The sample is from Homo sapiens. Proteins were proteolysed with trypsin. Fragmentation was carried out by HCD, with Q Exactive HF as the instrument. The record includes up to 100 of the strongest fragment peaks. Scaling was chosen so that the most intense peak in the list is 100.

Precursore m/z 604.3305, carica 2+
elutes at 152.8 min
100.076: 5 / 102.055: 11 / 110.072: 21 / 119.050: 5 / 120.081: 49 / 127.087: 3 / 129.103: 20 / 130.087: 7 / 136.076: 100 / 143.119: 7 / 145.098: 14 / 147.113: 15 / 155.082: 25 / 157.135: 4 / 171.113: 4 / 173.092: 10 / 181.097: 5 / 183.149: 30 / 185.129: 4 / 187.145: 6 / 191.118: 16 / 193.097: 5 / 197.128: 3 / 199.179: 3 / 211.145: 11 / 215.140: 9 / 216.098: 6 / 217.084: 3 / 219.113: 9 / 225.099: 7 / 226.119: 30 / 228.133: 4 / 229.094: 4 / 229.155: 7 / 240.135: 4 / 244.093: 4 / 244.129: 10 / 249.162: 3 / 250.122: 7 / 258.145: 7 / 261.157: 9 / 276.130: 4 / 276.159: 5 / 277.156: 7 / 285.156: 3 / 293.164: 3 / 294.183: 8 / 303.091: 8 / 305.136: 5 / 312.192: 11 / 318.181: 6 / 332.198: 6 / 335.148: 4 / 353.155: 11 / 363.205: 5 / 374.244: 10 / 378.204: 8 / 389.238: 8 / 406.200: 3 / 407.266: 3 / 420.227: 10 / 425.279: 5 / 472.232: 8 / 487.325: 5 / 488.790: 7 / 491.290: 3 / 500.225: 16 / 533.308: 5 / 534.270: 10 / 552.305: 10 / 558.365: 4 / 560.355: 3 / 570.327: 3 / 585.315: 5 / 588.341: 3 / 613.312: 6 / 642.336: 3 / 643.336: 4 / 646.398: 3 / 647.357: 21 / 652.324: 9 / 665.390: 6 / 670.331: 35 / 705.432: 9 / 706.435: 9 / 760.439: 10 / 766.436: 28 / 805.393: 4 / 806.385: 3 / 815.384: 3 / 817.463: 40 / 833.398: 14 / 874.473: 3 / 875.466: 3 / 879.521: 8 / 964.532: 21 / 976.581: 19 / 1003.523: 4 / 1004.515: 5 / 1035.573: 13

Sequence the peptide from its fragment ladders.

Precursor m/z 604.3305 at 2+ works out to 1206.646 Da neutral mass.

Series: y; read from: C-terminus; start: water plus a proton (19.018):
y1 147.113: +128.095 = K
y2 250.122: +103.009 = C
y3 363.205: +113.083 = L/I
y4 420.227: +57.022 = G
y5 534.270: +114.043 = N
y6 647.357: +113.087 = L/I
y7 760.439: +113.082 = L/I
y8 817.463: +57.024 = G
y9 964.532: +147.069 = F
y10 1035.573: +71.041 = A
What remains between the final y ion and the whole peptide (MH+)? 172.08 = possibly A + T (order not shown)

Series: b; read from: N-terminus; start: a proton (1.007):
b2 173.092: +172.085 = possibly A + T (order not shown)
b3 244.129: +71.037 = A

Reading, N- to C-terminus: <172.085>AFGLLNGLCK (unresolved stretches are given as masses). Mass does not tell L from I, so L stands for either.

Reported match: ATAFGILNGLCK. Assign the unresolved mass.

The gap of 172.085 is AT, calculated 172.085.
The whole peptide comes to 1206.643 Da, against 1206.646 measured.

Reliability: 99%
Fragment assignments: {"Imm-F": 120.081, "y8": 817.463, "b3-H2O": 226.119, "b2-H2O": 155.082, "y6": 647.357, "y9": 964.532, "y1-H2O": 129.103, "y1": 147.113, "a2": 145.098, "y10": 1035.573, "y5": 534.270, "y7": 760.439, "b2": 173.092, "y4": 420.227, "b3": 244.129, "y1-NH3": 130.087, "y2": 250.122, "int. FGI": 318.181, "y3": 363.205, "int. LNG": 285.156}